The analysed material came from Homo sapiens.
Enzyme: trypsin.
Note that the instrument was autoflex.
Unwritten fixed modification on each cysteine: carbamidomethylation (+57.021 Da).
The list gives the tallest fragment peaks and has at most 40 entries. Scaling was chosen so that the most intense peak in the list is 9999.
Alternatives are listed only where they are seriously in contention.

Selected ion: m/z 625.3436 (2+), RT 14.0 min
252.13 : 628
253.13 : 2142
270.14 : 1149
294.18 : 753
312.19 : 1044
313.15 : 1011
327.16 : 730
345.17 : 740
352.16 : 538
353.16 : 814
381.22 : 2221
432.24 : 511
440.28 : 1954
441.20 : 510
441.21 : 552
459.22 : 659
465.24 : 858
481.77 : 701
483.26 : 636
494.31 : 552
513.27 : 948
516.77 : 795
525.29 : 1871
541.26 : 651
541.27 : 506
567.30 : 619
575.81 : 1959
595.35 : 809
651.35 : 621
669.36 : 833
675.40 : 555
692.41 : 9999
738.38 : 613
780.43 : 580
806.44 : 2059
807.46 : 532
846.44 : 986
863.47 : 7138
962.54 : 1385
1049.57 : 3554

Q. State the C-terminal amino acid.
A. Histidine (H)

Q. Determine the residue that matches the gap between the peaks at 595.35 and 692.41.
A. Here the gap is 97.06, a match for proline (P) with its residue mass of 97.05.

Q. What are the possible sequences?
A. VTSVGNPTIKPH (confidence 0.99)

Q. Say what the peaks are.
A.
253.13  y2
270.14  b3-H2O
381.22  y3
432.24  y8²⁺
440.28  PTIK internal
481.77  y9²⁺
494.31  y4
516.77  y10-NH3²⁺
525.29  y10²⁺
541.26  b6-NH3
567.30  y11-NH3²⁺
575.81  y11²⁺
595.35  y5
692.41  y6
738.38  b8-H2O
806.44  y7
846.44  y8-NH3
863.47  y8
962.54  y9
1049.57  y10

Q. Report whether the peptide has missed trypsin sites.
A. No.

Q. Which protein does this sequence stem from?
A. Rho guanine nucleotide exchange factor 7 (ARHGEF7, Q14155), residues 579 to 590.

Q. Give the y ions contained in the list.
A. y2, y3, y4, y5, y6, y7, y8, y9, y10 and y11.